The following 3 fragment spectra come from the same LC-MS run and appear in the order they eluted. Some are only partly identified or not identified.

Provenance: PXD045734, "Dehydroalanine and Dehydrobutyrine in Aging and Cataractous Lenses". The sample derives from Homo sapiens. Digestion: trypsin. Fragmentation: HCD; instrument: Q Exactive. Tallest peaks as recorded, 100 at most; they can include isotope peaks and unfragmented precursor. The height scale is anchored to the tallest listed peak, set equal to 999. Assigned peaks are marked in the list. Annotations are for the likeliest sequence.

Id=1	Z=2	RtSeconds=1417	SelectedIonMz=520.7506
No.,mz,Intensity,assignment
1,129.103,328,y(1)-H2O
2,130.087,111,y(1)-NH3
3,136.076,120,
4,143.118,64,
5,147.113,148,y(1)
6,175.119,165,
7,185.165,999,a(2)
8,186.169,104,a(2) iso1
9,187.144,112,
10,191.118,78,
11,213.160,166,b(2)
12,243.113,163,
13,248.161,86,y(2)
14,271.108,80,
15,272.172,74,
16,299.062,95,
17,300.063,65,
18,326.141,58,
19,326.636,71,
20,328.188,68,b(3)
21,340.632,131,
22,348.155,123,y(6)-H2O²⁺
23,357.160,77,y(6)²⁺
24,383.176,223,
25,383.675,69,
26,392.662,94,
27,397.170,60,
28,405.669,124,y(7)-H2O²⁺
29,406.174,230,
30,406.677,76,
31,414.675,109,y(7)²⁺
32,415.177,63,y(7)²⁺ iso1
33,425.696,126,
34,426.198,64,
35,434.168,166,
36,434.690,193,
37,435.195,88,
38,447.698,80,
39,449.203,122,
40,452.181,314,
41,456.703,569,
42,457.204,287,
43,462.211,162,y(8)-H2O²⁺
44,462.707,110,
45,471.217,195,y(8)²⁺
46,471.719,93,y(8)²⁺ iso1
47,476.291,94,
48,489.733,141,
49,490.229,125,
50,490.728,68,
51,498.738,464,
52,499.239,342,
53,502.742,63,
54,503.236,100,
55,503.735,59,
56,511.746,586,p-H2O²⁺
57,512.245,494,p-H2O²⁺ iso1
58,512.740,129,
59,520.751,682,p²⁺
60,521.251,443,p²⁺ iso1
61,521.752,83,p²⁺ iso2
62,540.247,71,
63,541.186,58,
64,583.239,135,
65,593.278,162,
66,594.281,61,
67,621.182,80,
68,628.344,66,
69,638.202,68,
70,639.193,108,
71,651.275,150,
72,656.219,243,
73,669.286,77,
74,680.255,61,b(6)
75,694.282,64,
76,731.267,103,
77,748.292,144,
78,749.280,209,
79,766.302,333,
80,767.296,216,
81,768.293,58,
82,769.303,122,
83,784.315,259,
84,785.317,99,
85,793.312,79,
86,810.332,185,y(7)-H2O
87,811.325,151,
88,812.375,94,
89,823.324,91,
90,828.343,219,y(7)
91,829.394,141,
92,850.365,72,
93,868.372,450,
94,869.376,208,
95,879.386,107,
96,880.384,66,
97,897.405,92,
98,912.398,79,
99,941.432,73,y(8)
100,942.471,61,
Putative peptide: VIDEANLTK and a calcium ion in place of two protons (+37.947 Da), position not fixed by the fragments (probable)

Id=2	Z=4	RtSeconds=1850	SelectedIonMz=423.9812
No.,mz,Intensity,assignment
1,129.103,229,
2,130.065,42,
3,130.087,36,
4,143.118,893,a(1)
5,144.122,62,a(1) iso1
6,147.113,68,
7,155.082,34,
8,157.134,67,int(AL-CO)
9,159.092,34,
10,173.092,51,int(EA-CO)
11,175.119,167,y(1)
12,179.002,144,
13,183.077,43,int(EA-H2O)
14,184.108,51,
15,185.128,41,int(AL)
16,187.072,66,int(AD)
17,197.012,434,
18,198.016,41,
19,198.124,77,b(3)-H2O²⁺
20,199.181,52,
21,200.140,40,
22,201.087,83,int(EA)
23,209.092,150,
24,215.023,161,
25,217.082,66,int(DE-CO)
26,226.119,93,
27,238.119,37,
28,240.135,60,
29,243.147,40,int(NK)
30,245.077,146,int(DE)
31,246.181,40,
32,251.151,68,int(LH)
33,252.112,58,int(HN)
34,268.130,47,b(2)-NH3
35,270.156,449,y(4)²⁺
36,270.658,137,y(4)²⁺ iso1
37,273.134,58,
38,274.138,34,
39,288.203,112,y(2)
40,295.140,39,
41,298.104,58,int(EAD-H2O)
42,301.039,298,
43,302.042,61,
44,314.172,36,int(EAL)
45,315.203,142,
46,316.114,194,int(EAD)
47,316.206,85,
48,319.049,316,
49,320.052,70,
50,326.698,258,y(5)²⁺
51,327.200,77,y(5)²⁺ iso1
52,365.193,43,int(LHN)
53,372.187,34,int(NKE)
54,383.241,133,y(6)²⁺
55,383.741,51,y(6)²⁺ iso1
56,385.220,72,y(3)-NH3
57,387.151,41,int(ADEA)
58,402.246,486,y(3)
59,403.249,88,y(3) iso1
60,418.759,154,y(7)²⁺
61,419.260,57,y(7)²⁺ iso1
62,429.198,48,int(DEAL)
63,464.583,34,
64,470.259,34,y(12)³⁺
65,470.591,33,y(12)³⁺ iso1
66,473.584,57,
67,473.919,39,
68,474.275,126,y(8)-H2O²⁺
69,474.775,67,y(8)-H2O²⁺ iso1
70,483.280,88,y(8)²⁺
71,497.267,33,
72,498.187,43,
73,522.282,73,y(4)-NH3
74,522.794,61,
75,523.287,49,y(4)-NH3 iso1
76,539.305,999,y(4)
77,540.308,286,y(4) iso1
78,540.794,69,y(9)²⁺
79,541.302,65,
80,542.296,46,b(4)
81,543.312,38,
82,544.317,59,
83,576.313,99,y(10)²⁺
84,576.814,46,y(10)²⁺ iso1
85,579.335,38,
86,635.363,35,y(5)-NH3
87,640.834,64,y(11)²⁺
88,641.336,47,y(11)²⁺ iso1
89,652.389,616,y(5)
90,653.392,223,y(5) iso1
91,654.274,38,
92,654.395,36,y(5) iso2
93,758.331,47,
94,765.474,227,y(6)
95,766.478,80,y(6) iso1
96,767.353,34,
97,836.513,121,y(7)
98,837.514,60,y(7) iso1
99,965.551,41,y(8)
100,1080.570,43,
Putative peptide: [+57.0215]-LNKEADEALLHNLR (likely)

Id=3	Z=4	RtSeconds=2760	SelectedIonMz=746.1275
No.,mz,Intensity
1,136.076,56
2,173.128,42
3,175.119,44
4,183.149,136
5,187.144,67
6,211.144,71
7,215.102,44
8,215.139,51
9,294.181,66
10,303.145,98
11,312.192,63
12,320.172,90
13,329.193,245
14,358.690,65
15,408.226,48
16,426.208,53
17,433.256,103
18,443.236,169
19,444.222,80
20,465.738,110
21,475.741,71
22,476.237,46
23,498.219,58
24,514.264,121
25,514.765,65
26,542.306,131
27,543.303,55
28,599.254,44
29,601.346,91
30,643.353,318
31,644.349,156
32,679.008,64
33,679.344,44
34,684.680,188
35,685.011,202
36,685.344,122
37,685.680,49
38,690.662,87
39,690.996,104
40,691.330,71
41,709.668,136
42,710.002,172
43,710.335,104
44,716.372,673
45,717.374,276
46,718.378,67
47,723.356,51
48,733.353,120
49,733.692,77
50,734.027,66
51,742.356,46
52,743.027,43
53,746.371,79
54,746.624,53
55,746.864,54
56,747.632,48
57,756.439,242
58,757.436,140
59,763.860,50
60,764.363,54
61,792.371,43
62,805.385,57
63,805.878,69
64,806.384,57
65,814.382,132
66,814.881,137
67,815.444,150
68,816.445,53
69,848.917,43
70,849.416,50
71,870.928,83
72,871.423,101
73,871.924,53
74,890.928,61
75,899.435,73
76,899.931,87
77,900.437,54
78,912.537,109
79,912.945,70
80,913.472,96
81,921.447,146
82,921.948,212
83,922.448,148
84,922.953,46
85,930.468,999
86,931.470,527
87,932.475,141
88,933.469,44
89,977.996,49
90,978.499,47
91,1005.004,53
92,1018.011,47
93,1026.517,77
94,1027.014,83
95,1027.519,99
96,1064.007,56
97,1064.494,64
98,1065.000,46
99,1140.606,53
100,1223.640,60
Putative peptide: unidentified